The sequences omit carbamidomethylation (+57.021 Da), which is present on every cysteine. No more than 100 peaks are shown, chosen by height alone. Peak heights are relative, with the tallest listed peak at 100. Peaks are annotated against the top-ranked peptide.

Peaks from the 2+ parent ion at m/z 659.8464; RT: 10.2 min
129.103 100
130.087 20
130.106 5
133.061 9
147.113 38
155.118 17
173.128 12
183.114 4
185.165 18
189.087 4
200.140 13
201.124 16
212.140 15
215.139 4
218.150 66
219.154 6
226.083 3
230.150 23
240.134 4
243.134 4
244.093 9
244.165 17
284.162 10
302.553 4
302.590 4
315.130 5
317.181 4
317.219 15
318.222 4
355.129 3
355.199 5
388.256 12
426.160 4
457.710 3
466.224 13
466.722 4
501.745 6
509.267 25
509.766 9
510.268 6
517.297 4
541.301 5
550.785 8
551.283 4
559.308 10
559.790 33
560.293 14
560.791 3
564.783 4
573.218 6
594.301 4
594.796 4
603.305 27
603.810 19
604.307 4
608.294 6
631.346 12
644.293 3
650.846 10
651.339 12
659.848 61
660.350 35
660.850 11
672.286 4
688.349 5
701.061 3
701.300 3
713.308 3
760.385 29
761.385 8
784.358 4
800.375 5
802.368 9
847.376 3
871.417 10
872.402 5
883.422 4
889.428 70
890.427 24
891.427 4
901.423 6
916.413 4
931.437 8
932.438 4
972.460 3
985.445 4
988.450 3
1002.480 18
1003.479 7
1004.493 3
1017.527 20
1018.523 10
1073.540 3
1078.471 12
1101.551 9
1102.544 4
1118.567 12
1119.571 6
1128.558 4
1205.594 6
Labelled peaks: y(1) +K 147.11, y(2) +A 218.15, y(3) +V 317.22, y(4) +A 388.26, y(5) +E 517.30, y(6) +N 631.35, y(7) +E 760.39, y(8) +E 889.43, y(9) +K 1017.53, y(9)^2+ 509.27, y(10) +T 1118.57, y(10)^2+ 559.79, y(11) +S 1205.59, y(11)^2+ 603.31, b(2) +LS 201.12, b(5) +TKE 559.31, b(6) +E 688.35, b(8) +NE 931.44, b(8)^2+ 466.22, b(9) +A 1002.48, b(9)^2+ 501.75, b(10) +V 1101.55, y(1)-18 129.10, y(1)-17 130.09, y(2)-18 200.14, y(8)-18 871.42, y(8)-17 872.40, y(10)-18^2+ 550.79, y(11)-18^2+ 594.30, y(11)-17^2+ 594.80, b(2)-18 183.11, b(3)-18 284.16, b(5)-18 541.30, b(8)-17^2+ 457.71, b(9)-17 985.45, a(2) 173.13, p-18^2+ 650.85, p-17^2+ 651.34, p^2+ 659.85, internal-ST 189.09, internal-TK-18 212.14, internal-EN-18 226.08, internal-TK 230.15, internal-EN 244.09, internal-NEA 315.13, internal-STK 317.18, y(1)-18 M+1 130.11, y(2) M+1 219.15, y(3) M+1 318.22, b(8)^2+ M+1 466.72, y(9)^2+ M+1 509.77, y(9)^2+ M+2 510.27, y(10)-18^2+ M+1 551.28, y(10)^2+ M+1 560.29, y(10)^2+ M+2 560.79, y(11)^2+ M+1 603.81, y(11)^2+ M+2 604.31, p^2+ M+1 660.35, p^2+ M+2 660.85, y(7) M+1 761.39, y(8) M+1 890.43, y(8) M+2 891.43, b(8) M+1 932.44, b(9) M+1 1003.48, y(9) M+1 1018.52, b(10) M+1 1102.54, y(10) M+1 1119.57
Hits:
#1 LSTKEENEAVAK [99%]
Modified residues: none
Molecular formula: C55H95N15O22
Calculated monoisotopic mass: 1317.6776 Da
Mass error: +0.5 ppm
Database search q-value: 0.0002
From protein: Actin interacting protein 3-like C-terminal domain-containing protein (GEV33_006913, A0A8J6HJN3)
Protein positions: 924-935
Measured neutral mass: 1317.678 Da
Order taken from the database: none

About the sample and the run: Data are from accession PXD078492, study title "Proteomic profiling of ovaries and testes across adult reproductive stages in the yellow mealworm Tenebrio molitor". The biological material was derived from Tenebrio molitor. The sample: material: ovary; time: 1 days post-eclosion. Protein cleavage by trypsin. Instrument: Q Exactive HF (fragmentation by HCD).